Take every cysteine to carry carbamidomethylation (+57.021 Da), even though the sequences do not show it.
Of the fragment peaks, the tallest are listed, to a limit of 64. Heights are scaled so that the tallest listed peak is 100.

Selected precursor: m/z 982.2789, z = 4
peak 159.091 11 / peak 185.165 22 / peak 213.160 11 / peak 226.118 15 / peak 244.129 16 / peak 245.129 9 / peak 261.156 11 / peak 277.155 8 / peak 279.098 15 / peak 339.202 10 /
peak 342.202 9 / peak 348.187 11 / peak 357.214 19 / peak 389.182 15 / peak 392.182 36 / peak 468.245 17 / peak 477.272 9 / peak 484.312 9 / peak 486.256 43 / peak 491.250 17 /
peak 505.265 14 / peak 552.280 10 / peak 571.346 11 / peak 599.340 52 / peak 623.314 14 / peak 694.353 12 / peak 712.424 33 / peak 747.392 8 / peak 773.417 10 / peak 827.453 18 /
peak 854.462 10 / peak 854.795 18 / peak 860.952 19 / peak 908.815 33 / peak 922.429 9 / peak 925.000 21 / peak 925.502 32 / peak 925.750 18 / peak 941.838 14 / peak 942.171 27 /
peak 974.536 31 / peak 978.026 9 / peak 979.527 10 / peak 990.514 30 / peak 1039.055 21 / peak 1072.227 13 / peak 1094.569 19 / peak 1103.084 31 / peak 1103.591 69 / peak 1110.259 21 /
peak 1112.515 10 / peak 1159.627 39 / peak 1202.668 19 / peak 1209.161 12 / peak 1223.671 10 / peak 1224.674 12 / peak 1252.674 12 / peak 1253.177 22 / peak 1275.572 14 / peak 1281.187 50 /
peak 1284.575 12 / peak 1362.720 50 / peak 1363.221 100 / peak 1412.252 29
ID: LDKELIDYIVYGSVIQEVKTSNIAREAALAAGFSNK [near certain]
Molecular formula: C176H285N45O56
Error: +0.7 ppm
Intensity explained: 87%
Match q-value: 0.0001
Organism: Drosophila melanogaster
Order taken from the database: L1-K3, T20-L29, G32-F33, N35-K36
Peak assignments: IV-CO internal at 185.165, IV internal at 213.160, y2-NH3 at 244.129, y2 at 261.156, YI internal at 277.155, DY internal at 279.098, b3-H2O at 339.202, LID internal at 342.202, y3 at 348.187, b3 at 357.214, IDY internal at 392.182, b4-H2O at 468.245, KELI internal at 484.312, b4 at 486.256, DYIV internal at 491.250, LIDY internal at 505.265, y5 at 552.280, a5 at 571.346, b5 at 599.340, y6 at 623.314, y7 at 694.353, b6 at 712.424, y22+++ at 773.417, b7 at 827.453, y25+++ at 854.462, y25+++ iso1 at 854.795, y17++ at 860.952, y26+++ at 908.815, y18++ at 925.000, b16++ at 925.502, y27+++ at 941.838, y27+++ iso1 at 942.171, y19++ at 974.536, prec-NH3++++ at 978.026, y28+++ at 979.527, b8 at 990.514, y20++ at 1039.055, y30+++ at 1072.227, y21-NH3++ at 1094.569, y21++ at 1103.084, b9 at 1103.591, y22++ at 1159.627, b10 at 1202.668, y23++ at 1209.161, y24++ at 1252.674, y24++ iso1 at 1253.177, y25++ at 1281.187, y26++ at 1362.720, y26++ iso1 at 1363.221, y27++ at 1412.252

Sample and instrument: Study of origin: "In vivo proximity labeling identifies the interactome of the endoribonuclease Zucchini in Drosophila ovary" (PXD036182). Taxon: Drosophila melanogaster. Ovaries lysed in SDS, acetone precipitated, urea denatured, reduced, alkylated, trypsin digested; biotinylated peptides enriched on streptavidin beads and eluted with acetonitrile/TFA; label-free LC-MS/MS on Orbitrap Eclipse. The sample: material: ovary; genotype: transgenic Zucchini-TurboID; treatment: bait: Zucchini-TurboID; extract: streptavidin-enriched biotinylated peptides. For digestion, trypsin was used. The instrument was Orbitrap Eclipse, and the fragmentation method was HCD.